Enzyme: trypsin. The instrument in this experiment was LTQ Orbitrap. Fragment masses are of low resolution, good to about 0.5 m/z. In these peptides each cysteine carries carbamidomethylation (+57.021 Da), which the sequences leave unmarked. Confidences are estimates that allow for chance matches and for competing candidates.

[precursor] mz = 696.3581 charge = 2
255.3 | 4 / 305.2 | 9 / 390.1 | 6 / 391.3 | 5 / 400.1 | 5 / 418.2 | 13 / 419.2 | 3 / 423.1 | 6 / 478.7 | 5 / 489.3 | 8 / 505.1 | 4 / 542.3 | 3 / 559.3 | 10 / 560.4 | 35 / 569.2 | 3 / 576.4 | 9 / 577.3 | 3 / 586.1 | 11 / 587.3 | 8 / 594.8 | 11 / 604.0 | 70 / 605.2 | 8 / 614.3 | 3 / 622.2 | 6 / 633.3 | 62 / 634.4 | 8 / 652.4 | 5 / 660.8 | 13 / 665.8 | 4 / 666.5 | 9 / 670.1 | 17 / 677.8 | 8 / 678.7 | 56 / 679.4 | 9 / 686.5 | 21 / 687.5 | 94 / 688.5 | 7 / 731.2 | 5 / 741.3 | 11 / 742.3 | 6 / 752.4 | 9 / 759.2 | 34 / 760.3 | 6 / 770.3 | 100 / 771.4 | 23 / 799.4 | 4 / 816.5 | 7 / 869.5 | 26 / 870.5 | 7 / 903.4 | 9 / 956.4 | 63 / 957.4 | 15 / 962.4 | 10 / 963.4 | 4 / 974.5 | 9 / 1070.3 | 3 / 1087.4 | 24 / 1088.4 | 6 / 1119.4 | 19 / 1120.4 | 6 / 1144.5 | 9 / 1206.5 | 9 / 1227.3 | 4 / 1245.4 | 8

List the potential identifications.
ANSYSVHGSALGTK
Certainty: very strong, 99%
Other possibilities: none

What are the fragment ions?
  305.2 y3
  400.1 y4-H2O
  418.2 y4
  489.3 y5
  505.1 b5-H2O
  559.3 y6-NH3
  560.4 y11++
  576.4 y6
  577.3 y6 M+1
  594.8 y12-H2O++
  604.0 y12++
  622.2 b6
  633.3 y7
  634.4 y7 M+1
  660.8 y13++
  687.5 precursor-H2O++
  731.2 a7
  741.3 b7-H2O
  759.2 b7
  760.3 b7 M+1
  770.3 y8
  771.4 y8 M+1
  799.4 b8-NH3
  816.5 b8
  869.5 y9
  870.5 y9 M+1
  903.4 b9
  956.4 y10
  974.5 b10
  1070.3 b11-NH3
  1087.4 b11
  1088.4 b11 M+1
  1119.4 y11
  1120.4 y11 M+1
  1144.5 b12
  1206.5 y12
  1245.4 b13

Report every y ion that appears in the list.
y3, y4, y5, y6, y7, y8, y9, y10, y11, y12 and y13.

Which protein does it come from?
transketolase (134P10.11, Q84ZY2), residues 337 to 350; it is shared, with other genes numbering 3.

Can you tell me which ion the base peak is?
The peak at m/z 770.3 is assigned to y8, which represents the last 8 residues (HGSALGTK), charge 1+.